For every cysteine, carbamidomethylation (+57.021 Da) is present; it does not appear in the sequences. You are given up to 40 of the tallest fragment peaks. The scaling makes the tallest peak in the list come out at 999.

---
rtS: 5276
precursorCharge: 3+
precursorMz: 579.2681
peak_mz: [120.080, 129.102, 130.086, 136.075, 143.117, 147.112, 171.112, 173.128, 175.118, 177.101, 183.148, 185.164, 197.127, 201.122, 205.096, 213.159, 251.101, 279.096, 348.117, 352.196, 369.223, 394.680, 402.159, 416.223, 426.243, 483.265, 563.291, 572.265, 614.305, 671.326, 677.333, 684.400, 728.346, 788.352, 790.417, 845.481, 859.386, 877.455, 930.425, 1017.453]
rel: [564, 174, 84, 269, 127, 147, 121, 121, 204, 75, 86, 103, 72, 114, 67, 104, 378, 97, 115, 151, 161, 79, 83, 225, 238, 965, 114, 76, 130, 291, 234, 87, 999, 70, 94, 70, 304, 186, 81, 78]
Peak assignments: 175.118 is y1 | 369.223 is y3 | 426.243 is y4 | 483.265 is y5 | 614.305 is y6 | 671.326 is y7 | 728.346 is y8 | 859.386 is y9 | 930.425 is y10 | 1017.453 is y11 | 171.112 is b2 | 572.265 is b6 | 352.196 is y3-NH3 | 788.352 is b8-H2O | 143.117 is a2 | 402.159 is int ATND | 120.080 is Imm-F
Interpretation: VATNDAFSAMGGMGGPPR
How sure: very strong
Molecular formula: C72H114N22O24S2 | Calculated mass: 1734.7818 Da | Error: +0.4 ppm | Intensity explained: 60% | Bonds covered: 12 of 17 | Protein: Far upstream element (FUSE) binding protein 1 (FUBP1, A0A671VBB2) | Species: Sparus aurata | Neutral mass: 1734.782 Da | Order taken from the database: V1-A2, T3-A6

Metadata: Source species: Sparus aurata. The protease used was trypsin. Measured on Q Exactive.